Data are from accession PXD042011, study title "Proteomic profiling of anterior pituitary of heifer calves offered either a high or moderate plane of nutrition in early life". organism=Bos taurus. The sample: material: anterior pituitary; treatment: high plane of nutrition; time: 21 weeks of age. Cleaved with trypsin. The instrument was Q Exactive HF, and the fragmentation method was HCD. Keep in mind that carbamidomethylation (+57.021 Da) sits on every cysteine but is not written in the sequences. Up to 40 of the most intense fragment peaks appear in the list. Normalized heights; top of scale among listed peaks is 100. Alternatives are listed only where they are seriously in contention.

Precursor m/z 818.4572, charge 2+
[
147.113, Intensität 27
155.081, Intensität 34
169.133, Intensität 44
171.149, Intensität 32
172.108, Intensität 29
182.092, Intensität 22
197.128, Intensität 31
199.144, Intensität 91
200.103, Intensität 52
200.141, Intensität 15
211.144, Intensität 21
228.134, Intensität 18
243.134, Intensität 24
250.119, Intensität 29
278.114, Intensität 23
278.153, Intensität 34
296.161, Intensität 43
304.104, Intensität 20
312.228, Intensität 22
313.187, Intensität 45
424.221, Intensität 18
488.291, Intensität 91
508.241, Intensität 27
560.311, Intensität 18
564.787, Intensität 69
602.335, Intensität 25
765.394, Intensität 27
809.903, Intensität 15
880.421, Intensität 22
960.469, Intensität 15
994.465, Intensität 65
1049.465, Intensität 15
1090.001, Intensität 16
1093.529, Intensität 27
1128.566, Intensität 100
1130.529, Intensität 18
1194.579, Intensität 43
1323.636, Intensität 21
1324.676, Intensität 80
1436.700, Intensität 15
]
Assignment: VVIPVPAGVEDGQTVR (very likely, 90%)
Mods: none
Theoretical neutral mass: 1634.8992 Da
Share of listed intensity explained: 32%
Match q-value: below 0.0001
From protein: DnaJ homolog subfamily A member 3, mitochondrial (DNAJA3, A0AAA9U0R9)
Location: 304-319
Precursor neutral mass: 1634.900 Da
Assigned peaks:
  171.149 a2
  199.144 b2
  228.134 internal AGV
  312.228 b3
  560.311 y5
  564.787 y11++
  960.469 y9
  1128.566 y11
  1324.676 y13